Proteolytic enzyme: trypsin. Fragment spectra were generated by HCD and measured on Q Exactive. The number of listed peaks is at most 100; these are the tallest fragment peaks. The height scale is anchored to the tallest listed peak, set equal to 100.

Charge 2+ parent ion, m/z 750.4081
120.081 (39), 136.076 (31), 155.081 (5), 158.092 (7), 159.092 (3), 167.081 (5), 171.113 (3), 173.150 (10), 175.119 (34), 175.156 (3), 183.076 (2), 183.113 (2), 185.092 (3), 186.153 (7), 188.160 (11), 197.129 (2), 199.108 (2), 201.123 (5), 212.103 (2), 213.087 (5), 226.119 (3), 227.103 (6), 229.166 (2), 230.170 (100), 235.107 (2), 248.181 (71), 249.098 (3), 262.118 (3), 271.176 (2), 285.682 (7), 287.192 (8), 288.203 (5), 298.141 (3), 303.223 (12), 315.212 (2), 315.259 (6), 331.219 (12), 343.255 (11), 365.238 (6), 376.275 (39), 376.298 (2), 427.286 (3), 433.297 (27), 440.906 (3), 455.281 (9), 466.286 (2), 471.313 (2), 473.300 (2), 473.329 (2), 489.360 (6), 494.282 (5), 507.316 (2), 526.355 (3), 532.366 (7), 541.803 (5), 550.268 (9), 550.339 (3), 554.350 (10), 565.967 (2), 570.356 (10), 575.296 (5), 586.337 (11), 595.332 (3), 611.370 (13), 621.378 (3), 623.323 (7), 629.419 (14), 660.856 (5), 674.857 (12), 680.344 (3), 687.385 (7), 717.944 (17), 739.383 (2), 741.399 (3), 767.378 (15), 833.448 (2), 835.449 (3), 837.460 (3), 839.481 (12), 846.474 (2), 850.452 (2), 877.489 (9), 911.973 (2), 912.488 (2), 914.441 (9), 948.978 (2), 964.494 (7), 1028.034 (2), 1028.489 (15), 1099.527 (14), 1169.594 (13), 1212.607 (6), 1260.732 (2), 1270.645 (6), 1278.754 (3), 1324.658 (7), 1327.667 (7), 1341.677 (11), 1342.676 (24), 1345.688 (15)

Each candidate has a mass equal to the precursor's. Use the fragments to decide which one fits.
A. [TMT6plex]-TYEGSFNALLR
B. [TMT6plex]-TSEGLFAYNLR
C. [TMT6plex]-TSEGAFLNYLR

The answer is A, [TMT6plex]-TYEGSFNALLR.

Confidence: 99%
Fragment annotation: 175.119 [y1]; 288.203 [y2]; 877.489 [y8]; 1169.594 [y10]; 331.219 [b1]; 494.282 [b2]; 623.323 [b3]; 680.344 [b4]; 767.378 [b5]; 914.441 [b6]; 1028.489 [b7]; 1099.527 [b8]; 1212.607 [b9]; 158.092 [y1-NH3]; 271.176 [y2-NH3]; 303.223 [a1]; 466.286 [a2]; 595.332 [a3]; 739.383 [a5]; 741.399 [precursor-H2O++]; 120.081 [immonium F]; 136.076 [immonium Y]; 230.170 [cleaved tag]